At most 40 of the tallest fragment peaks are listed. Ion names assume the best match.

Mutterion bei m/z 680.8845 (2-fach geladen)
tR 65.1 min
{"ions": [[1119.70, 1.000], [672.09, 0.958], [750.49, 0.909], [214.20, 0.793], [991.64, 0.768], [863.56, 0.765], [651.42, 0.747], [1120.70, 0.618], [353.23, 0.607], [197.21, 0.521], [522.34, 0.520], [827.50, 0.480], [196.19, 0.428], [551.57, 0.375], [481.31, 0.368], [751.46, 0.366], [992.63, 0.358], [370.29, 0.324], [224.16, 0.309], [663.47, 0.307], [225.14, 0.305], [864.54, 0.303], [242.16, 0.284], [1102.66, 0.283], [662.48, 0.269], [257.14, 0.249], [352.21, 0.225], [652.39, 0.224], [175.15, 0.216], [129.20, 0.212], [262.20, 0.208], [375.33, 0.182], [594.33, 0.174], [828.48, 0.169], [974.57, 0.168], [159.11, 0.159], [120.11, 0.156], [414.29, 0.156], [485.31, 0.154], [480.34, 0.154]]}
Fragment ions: 175.15: y1; 262.20: y2; 375.33: y3; 522.34: y4; 651.42: y5; 750.49: y6; 863.56: y7; 991.64: y8; 1119.70: y9; 242.16: b2; 370.29: b3; 974.57: y8-NH3; 1102.66: y9-NH3; 224.16: b2-H2O; 352.21: b3-H2O; 353.23: b3-NH3; 480.34: b4-H2O; 481.31: b4-NH3; 594.33: b5-NH3; 214.20: a2; 672.09: p-H2O^2+; 120.11: Imm-F; 652.39: y5 isotope; 751.46: y6 isotope; 864.54: y7 isotope; 992.63: y8 isotope; 1120.70: y9 isotope
Peptide call: QIQQLVEFLSR
Assignment confidence: very high
Modifications: none; Error: +2.5 ppm; Matched intensity: 76%; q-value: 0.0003; Stretches of unproven order: Q1-I2

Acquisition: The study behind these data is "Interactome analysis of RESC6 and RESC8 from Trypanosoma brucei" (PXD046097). organism=Trypanosoma brucei. The sample: strain: procyclic form 29-13; material: mitochondrial extract; extract: streptavidin pulldown of biotinylated proteins; genotype: RESC6-TurboID, RESC14 RNAi. Enzyme: trypsin. Instrument = Orbitrap Fusion Lumos; fragmentation = HCD. The fragment scans are low resolution (about ±0.5 m/z).